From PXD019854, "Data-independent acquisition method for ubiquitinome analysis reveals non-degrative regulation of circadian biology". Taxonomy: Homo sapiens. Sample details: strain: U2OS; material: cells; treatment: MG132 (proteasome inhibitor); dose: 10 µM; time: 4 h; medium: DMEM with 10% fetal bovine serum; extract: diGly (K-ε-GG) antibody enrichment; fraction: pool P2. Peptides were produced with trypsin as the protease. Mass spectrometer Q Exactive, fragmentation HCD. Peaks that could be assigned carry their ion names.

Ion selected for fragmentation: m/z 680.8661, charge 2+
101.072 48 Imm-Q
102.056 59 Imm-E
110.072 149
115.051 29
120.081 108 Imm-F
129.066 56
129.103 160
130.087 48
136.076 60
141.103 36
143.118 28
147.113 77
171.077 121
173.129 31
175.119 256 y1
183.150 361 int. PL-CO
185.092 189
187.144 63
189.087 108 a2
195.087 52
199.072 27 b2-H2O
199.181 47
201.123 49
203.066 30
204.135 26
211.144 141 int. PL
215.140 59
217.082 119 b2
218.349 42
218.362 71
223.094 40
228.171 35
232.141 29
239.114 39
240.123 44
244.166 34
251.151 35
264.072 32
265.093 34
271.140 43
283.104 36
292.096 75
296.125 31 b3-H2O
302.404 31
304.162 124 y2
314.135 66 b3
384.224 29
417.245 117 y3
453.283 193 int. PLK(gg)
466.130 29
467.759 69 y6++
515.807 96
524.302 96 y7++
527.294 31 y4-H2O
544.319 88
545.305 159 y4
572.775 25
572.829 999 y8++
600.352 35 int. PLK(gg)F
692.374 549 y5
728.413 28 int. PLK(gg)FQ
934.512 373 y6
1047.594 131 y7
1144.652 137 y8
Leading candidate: TDPLK(gg)FQIER
Confidence in the match: almost certain
Formula: C60H97N17O19
Precursor error: +2.2 ppm
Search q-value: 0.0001
Protein: Large ribosomal subunit protein bL19m (MRPL19, P49406)
Location: 87-96
Taxon: Homo sapiens
Precursor neutral mass: 1359.718 Da